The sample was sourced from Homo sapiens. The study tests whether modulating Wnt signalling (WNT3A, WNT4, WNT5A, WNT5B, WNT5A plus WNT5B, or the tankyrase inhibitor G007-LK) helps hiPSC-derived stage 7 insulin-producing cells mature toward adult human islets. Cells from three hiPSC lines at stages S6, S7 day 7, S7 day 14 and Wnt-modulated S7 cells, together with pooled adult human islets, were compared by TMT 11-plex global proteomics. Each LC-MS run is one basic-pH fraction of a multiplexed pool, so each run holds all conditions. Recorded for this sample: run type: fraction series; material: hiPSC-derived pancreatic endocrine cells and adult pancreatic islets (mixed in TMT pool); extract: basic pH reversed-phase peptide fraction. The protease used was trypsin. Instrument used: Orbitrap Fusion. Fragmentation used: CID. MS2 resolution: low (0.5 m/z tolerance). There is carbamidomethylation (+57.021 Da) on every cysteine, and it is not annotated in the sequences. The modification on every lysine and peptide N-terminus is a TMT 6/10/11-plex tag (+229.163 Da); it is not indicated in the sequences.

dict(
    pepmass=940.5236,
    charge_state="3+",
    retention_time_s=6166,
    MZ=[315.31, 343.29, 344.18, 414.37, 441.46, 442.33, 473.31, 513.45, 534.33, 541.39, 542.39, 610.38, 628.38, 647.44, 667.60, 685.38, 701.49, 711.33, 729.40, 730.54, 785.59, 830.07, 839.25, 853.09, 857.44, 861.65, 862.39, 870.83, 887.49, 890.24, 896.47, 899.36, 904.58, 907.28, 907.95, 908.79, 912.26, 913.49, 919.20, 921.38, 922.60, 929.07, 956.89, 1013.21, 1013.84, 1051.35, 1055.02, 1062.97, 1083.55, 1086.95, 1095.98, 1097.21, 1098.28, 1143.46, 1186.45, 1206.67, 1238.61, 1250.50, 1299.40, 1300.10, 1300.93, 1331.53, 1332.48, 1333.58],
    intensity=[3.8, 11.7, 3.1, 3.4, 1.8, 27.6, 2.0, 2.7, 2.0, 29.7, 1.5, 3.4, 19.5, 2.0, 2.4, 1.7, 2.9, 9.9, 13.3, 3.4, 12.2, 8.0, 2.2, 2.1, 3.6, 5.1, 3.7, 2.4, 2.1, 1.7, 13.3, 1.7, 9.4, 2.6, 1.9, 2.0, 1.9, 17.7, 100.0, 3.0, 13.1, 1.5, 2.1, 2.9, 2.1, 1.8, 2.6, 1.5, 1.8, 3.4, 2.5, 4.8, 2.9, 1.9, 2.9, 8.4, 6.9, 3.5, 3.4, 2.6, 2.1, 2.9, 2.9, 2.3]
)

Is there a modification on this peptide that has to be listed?
Yes, this peptide carries oxidation on M16.

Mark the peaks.
y(3) at 534.33; y(4) at 647.44; y(13)++ at 919.20; y(19)++ at 1238.61; b(10)++ at 785.59; b(15)++ at 1013.84

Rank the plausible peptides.
NPNVNLTDKDGNTALM[Oxidation]IASK - 99%

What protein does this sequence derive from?
Kinase D-interacting substrate of 220 kDa (KIDINS220, Q9ULH0), residues 226 to 245.

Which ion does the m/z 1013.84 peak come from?
Assignment for m/z 1013.84: b(15)++, i.e. the first 15 residues (NPNVNLTDKDGNTAL), charge 2+.